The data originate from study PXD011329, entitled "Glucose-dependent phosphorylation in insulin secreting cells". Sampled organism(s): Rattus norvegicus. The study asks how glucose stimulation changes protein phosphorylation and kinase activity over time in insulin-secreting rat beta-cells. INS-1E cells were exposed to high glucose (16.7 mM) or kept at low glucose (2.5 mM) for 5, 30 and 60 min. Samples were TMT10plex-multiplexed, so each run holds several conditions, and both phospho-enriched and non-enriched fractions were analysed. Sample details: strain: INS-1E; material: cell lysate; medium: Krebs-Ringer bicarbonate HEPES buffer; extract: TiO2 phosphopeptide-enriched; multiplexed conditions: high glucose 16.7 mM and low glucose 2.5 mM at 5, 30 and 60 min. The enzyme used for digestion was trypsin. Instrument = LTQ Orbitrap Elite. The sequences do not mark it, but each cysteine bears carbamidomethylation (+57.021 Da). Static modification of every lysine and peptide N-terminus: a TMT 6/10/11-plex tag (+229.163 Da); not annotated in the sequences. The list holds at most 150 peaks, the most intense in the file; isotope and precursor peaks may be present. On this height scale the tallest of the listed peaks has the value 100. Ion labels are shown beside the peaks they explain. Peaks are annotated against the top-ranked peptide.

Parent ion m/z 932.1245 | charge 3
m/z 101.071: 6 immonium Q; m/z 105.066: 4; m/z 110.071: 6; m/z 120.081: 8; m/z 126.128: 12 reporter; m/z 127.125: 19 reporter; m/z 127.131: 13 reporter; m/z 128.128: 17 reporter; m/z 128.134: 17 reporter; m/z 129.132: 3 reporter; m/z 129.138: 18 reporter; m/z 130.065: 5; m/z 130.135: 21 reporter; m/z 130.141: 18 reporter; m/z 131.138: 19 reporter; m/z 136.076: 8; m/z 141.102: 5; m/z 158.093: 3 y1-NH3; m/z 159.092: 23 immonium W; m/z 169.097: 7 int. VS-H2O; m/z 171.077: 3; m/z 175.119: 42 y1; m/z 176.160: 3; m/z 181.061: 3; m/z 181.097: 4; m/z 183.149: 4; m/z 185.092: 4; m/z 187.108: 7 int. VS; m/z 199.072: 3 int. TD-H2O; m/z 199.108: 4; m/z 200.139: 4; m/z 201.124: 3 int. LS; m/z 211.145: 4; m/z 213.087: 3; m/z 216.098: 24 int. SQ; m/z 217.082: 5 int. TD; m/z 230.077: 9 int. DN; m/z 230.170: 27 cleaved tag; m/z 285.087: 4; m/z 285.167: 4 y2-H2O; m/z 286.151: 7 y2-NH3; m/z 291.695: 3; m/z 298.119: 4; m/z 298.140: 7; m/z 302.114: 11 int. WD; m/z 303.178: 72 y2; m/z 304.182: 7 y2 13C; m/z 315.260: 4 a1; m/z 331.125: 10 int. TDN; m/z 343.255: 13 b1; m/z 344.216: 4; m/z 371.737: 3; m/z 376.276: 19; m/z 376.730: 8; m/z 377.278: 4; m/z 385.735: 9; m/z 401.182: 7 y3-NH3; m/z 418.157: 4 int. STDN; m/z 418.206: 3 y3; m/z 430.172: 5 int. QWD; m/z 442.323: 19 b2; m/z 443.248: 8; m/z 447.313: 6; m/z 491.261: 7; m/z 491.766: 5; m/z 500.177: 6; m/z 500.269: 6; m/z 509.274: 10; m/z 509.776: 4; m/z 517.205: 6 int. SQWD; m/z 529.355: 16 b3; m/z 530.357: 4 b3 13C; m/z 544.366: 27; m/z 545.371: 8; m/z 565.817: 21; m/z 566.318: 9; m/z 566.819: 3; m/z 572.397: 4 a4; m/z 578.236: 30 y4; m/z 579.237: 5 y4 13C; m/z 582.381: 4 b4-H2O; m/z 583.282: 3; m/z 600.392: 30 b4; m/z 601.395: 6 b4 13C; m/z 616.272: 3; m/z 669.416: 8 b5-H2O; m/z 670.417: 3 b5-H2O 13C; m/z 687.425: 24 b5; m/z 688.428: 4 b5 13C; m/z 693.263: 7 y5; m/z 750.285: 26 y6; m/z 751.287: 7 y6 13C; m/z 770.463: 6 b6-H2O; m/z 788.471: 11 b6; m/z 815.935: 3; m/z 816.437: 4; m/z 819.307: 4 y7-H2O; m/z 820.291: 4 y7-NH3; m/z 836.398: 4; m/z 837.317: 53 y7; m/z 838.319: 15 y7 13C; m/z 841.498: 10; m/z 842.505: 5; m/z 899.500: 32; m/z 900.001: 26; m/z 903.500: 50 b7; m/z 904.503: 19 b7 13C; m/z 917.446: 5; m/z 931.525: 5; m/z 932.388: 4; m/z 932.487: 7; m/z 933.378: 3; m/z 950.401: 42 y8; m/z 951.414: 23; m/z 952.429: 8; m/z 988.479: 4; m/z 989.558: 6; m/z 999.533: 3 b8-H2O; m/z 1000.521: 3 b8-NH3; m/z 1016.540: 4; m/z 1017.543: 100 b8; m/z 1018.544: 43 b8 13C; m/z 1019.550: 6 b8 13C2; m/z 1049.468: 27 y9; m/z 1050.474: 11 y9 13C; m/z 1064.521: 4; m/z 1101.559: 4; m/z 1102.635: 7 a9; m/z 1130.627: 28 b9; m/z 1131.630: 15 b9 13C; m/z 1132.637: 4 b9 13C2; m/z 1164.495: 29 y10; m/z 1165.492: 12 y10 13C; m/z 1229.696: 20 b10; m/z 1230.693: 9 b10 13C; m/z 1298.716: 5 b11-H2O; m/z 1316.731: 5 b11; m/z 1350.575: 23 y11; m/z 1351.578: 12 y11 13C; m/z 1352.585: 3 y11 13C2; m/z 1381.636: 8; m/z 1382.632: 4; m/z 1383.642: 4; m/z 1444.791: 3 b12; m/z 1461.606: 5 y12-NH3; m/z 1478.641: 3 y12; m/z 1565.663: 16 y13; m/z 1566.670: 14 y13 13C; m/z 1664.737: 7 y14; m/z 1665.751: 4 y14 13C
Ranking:
#1 LVSASTDNIVSQWDVLSGDCDQR	confident, 99%
Precursor error: +2.7 ppm
Intensity explained: 75%
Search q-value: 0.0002
Protein's organism: Rattus norvegicus